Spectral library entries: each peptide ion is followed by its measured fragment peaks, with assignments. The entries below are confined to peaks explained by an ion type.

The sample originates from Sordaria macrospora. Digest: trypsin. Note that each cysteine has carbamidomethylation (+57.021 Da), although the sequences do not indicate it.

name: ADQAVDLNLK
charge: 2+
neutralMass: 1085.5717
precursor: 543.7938
m/z:84.045 | relInt:26 | label:immonium Q-NH3
m/z:84.081 | relInt:7 | label:immonium K-NH3
m/z:87.056 | relInt:5 | label:immonium N
m/z:88.040 | relInt:7 | label:immonium D
m/z:101.071 | relInt:87 | label:immonium Q
m/z:129.102 | relInt:17 | label:y1-H2O
m/z:130.086 | relInt:8 | label:y1-NH3
m/z:147.113 | relInt:21 | label:y1
m/z:159.076 | relInt:36 | label:a2
m/z:187.071 | relInt:52 | label:b2
m/z:200.102 | relInt:9 | label:internal QA
m/z:215.102 | relInt:7 | label:internal VD
m/z:228.134 | relInt:14 | label:internal LN
m/z:229.118 | relInt:6 | label:internal DL
m/z:244.093 | relInt:34 | label:internal DQ
m/z:260.196 | relInt:24 | label:y2
m/z:286.139 | relInt:10 | label:internal AVD
m/z:287.134 | relInt:6 | label:a3
m/z:297.119 | relInt:10 | label:b3-H2O
m/z:298.102 | relInt:14 | label:b3-NH3
m/z:315.129 | relInt:60 | label:b3
m/z:343.161 | relInt:21 | label:internal DLN
m/z:357.214 | relInt:13 | label:y3-NH3
m/z:358.171 | relInt:5 | label:a4
m/z:368.156 | relInt:6 | label:b4-H2O
m/z:374.240 | relInt:30 | label:y3
m/z:386.165 | relInt:26 | label:b4
m/z:441.755 | relInt:42 | label:y8-H2O^2+
m/z:442.229 | relInt:12 | label:internal VDLN
m/z:456.246 | relInt:10 | label:internal DLNL
m/z:487.323 | relInt:55 | label:y4
m/z:602.350 | relInt:97 | label:y5
m/z:701.420 | relInt:97 | label:y6
m/z:772.456 | relInt:100 | label:y7
m/z:883.489 | relInt:25 | label:y8-NH3
m/z:900.521 | relInt:10 | label:y8
//
Confidence: 0.99

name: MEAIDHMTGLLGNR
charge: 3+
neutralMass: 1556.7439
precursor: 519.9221
m/z:157.133 | relInt:9 | label:internal AI-CO
m/z:175.119 | relInt:12 | label:y1
m/z:185.129 | relInt:5 | label:internal AI
m/z:201.087 | relInt:6 | label:internal EA
m/z:225.098 | relInt:7 | label:internal DH-CO
m/z:233.095 | relInt:52 | label:a2
m/z:253.093 | relInt:15 | label:internal DH
m/z:261.090 | relInt:29 | label:b2
m/z:269.106 | relInt:7 | label:internal HM
m/z:332.127 | relInt:7 | label:b3
m/z:346.183 | relInt:27 | label:y3
m/z:366.177 | relInt:5 | label:internal IDH
m/z:384.133 | relInt:7 | label:internal DHM
m/z:437.214 | relInt:11 | label:internal AIDH
m/z:459.267 | relInt:31 | label:y4
m/z:490.760 | relInt:4 | label:y9-H2O^2+
m/z:499.765 | relInt:21 | label:y9^2+
m/z:572.353 | relInt:7 | label:y5
m/z:613.819 | relInt:8 | label:y11^2+
m/z:629.373 | relInt:44 | label:y6
m/z:640.329 | relInt:6 | label:y12-H2O^2+
m/z:669.303 | relInt:6 | label:a6
m/z:697.298 | relInt:9 | label:b6
m/z:713.859 | relInt:13 | label:y13^2+
m/z:730.420 | relInt:100 | label:y7
m/z:843.447 | relInt:5 | label:y8-H2O
m/z:861.462 | relInt:75 | label:y8
m/z:986.413 | relInt:6 | label:b9
m/z:998.520 | relInt:22 | label:y9
m/z:1113.546 | relInt:44 | label:y10
m/z:1297.669 | relInt:43 | label:y12
m/z:1408.700 | relInt:24 | label:y13-H2O
//
Confidence: 0.99

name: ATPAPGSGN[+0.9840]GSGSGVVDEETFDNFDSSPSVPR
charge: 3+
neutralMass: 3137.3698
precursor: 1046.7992
m/z:221.128 | relInt:2 | label:y4-NH3^2+
m/z:230.077 | relInt:2 | label:internal DN
m/z:245.076 | relInt:5 | label:internal DE
m/z:252.134 | relInt:9 | label:b3-H2O
m/z:254.160 | relInt:2 | label:y2-H2O
m/z:255.145 | relInt:6 | label:y2-NH3
m/z:270.144 | relInt:7 | label:b3
m/z:272.171 | relInt:100 | label:y2
m/z:313.186 | relInt:5 | label:a4
m/z:323.171 | relInt:4 | label:b4-H2O
m/z:341.181 | relInt:15 | label:b4
m/z:344.145 | relInt:2 | label:internal VDE
m/z:371.239 | relInt:6 | label:y3
m/z:374.118 | relInt:3 | label:internal DEE
m/z:377.143 | relInt:2 | label:internal FDN
m/z:414.160 | relInt:7 | label:internal PGSGN[+0.9840]
m/z:458.271 | relInt:3 | label:y4
m/z:475.164 | relInt:2 | label:internal DEET
m/z:555.324 | relInt:74 | label:y5
m/z:642.356 | relInt:20 | label:y6
m/z:729.387 | relInt:33 | label:y7
m/z:844.416 | relInt:40 | label:y8
m/z:991.485 | relInt:22 | label:y9
m/z:1088.501 | relInt:2 | label:y10-NH3
m/z:1099.457 | relInt:6 | label:b14
m/z:1105.525 | relInt:27 | label:y10
m/z:1180.513 | relInt:8 | label:b15-H2O
m/z:1198.531 | relInt:13 | label:b15
m/z:1220.550 | relInt:42 | label:y11
m/z:1279.585 | relInt:4 | label:b16-H2O
m/z:1297.601 | relInt:13 | label:b16
m/z:1350.587 | relInt:5 | label:y12-NH3
m/z:1367.623 | relInt:27 | label:y12
m/z:1451.639 | relInt:4 | label:y13-NH3
m/z:1468.670 | relInt:20 | label:y13
m/z:1670.717 | relInt:2 | label:b19
m/z:1671.707 | relInt:3 | label:b19 13C
m/z:1824.764 | relInt:3 | label:y16-NH3
m/z:1841.764 | relInt:7 | label:y16
//
Confidence: 0.90